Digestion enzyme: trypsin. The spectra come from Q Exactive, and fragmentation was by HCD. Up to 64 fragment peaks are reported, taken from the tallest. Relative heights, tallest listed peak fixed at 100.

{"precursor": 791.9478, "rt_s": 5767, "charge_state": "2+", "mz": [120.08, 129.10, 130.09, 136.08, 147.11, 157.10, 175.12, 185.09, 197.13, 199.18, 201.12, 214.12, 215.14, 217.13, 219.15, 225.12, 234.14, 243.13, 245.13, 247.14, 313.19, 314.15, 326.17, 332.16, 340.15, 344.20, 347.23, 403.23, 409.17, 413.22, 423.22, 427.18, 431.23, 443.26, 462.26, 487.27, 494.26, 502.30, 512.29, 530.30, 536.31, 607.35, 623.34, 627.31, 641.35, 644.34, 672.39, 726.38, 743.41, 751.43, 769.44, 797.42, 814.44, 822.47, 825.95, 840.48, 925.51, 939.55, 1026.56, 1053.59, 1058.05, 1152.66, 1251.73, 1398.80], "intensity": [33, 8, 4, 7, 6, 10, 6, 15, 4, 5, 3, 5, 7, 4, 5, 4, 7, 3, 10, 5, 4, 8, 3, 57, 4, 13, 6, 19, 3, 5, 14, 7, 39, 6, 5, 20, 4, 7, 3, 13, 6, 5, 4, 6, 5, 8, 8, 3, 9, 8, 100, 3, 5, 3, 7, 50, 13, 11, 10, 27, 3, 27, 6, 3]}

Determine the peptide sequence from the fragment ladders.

A precursor at m/z 791.9478 with charge 2+ means a neutral mass of 1581.881 Da.

y series read C-terminus first; origin at water plus a proton (19.018):
y1 147.11: +128.09 = K
y2 234.14: +87.03 = S
y3 347.23: +113.09 = L/I
y4 462.26: +115.03 = D
y6 672.39: +210.13 = a gap that could be L/I + P
y7 769.44: +97.05 = P
y8 840.48: +71.04 = A
y9 939.55: +99.07 = V
y10 1053.59: +114.04 = N
y11 1152.66: +99.07 = V
y12 1251.73: +99.07 = V
y13 1398.80: +147.07 = F
Remainder from the last y ion to MH+: 184.09 = a gap that could be P + S

b ladder as read from the N-terminus, with a proton (1.007) as the base:
b2 185.09: +184.08 = a gap that could be P + S
b3 332.16: +147.07 = F
b4 431.23: +99.07 = V
b5 530.30: +99.07 = V
b6 644.34: +114.04 = N
b7 743.41: +99.07 = V
b8 814.44: +71.03 = A

Together the steps give <gap 184.08>FVVNVAP<gap 210.13>DLSK, with each open stretch written as its mass. I and L are not distinguished.

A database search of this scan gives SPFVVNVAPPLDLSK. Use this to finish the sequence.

- SP: calculated 184.085, observed 184.08
- PL: calculated 210.137, observed 210.13
The whole peptide comes to 1581.877 Da, against 1581.881 measured.

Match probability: 0.99
Annotation: 147.11 [y1] | 234.14 [y2] | 347.23 [y3] | 462.26 [y4] | 672.39 [y6] | 769.44 [y7] | 840.48 [y8] | 939.55 [y9] | 1053.59 [y10] | 1152.66 [y11] | 1251.73 [y12] | 1398.80 [y13] | 185.09 [b2] | 332.16 [b3] | 431.23 [b4] | 530.30 [b5] | 644.34 [b6] | 743.41 [b7] | 814.44 [b8] | 129.10 [y1-H2O] | 130.09 [y1-NH3] | 751.43 [y7-H2O] | 822.47 [y8-H2O] | 314.15 [b3-H2O] | 413.22 [b4-H2O] | 512.29 [b5-H2O] | 627.31 [b6-NH3] | 726.38 [b7-NH3] | 797.42 [b8-NH3] | 157.10 [a2] | 403.23 [a4] | 502.30 [a5] | 201.12 [int(LS)] | 214.12 [int(VN)] | 217.13 [int(PF-CO)] | 219.15 [int(FV-CO)] | 245.13 [int(PF)] | 247.14 [int(FV)] | 313.19 [int(VVN)] | 326.17 [int(PLD)] | 344.20 [int(PFV)] | 423.22 [int(PPLD)] | 443.26 [int(PFVV)] | 536.31 [int(PPLDL)] | 623.34 [int(PPLDLS)] | 120.08 [imm. F]